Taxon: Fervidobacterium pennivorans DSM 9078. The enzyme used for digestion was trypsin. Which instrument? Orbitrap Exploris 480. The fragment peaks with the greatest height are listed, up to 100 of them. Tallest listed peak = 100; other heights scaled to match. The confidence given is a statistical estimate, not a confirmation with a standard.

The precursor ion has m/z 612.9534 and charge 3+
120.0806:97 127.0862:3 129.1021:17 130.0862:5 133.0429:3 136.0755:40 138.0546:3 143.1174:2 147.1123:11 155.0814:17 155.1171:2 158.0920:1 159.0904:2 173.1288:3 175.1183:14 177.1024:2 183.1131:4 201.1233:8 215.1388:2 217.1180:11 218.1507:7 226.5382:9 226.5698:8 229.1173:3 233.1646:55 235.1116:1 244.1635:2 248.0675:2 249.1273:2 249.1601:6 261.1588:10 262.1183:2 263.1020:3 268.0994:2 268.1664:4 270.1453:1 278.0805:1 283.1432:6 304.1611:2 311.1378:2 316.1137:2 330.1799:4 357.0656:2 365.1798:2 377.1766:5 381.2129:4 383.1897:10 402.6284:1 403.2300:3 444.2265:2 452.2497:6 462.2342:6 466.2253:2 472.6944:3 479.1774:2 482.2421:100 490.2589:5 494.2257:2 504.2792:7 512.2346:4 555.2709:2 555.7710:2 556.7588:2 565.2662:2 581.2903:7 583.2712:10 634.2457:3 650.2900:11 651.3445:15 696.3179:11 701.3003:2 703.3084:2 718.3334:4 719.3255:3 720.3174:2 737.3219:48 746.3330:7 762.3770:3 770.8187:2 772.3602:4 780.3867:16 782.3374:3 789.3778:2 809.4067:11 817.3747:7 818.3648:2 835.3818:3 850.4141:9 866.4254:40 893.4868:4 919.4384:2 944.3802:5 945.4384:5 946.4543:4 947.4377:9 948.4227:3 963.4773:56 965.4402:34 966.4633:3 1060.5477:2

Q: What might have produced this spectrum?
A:
#1 YFKDM[Oxidation]QDIEFTVER (confidence 0.99)

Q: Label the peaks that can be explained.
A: 120.0806 -> Imm-F, 136.0755 -> Imm-Y, 780.3867 -> y6, 651.3445 -> y5, 175.1183 -> y1, 504.2792 -> y4, 283.1432 -> a2, 944.3802 -> b7, 403.2300 -> y3, 762.3770 -> y6-H2O, 472.6944 -> b7(2+), 701.3003 -> b5, 304.1611 -> y2, 311.1378 -> b2, 158.0920 -> y1-NH3
Likely interfering peptide: LFPGLDEAYAK (2+, m/z 612.32): 147.1123 -> y1, 218.1507 -> y2, 261.1588 -> b2, 381.2129 -> y3, 452.2497 -> y4, 581.2903 -> y5, 696.3179 -> y6, 809.4067 -> y7, 866.4254 -> y8, 963.4773 -> y9